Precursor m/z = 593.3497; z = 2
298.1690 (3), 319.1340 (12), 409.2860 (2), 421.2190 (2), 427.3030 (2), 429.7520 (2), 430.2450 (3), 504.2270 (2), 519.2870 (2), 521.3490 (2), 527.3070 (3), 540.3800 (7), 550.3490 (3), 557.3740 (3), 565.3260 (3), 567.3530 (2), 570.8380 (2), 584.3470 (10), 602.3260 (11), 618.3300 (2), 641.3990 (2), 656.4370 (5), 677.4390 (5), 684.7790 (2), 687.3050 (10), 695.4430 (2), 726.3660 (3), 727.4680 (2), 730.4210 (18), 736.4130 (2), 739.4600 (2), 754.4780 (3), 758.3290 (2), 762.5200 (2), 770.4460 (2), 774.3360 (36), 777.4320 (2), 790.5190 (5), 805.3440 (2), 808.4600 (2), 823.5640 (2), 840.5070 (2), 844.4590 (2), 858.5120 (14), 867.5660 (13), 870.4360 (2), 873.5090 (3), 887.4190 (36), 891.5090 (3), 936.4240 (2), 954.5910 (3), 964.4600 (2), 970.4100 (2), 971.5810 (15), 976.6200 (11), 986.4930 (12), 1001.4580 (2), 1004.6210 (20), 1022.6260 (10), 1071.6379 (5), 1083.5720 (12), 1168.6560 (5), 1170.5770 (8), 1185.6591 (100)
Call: DVIKKGLIHY (prob. 99%)
PTMs: none | Calculated monoisotopic mass: 1184.6917 Da | Bond coverage: 8 of 9 | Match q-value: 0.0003 | Source protein: Cytoplasmic dynein 2 heavy chain 1 (DYNC2H1, Q8NCM8) | Protein's organism: Homo sapiens | Measured neutral mass: 1184.685 Da
Peak identities: 319.13 -> y2, 602.33 -> y5, 730.42 -> y6, 858.51 -> y7, 429.75 -> y7++, 971.58 -> y8, 641.40 -> b6, 754.48 -> b7, 867.57 -> b8, 1004.62 -> b9, 954.59 -> y8-NH3, 567.35 -> b5-NH3, 976.62 -> a9, 584.35 -> precursor-H2O++, 427.30 -> internal-IKKG

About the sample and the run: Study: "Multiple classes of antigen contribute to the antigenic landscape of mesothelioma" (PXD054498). The sample under study is from Homo sapiens. Pleural effusion cells lysed; HLA class I complexes immunoprecipitated with W6/32 on Protein A resin, eluted with 10% acetic acid, filtered through a 5 kDa cutoff; Evosep One Whisper 20 SPD, timsTOF Pro 2 DDA with iRT peptides. Experimental condition: material: pleural effusion cells; clinical group: epithelioid malignant pleural mesothelioma; extract: HLA class I peptides (W6/32 immunoprecipitation). The peptides were analyzed without enzymatic digestion. Instrument for these spectra: Bruker Daltonics timsTOF series.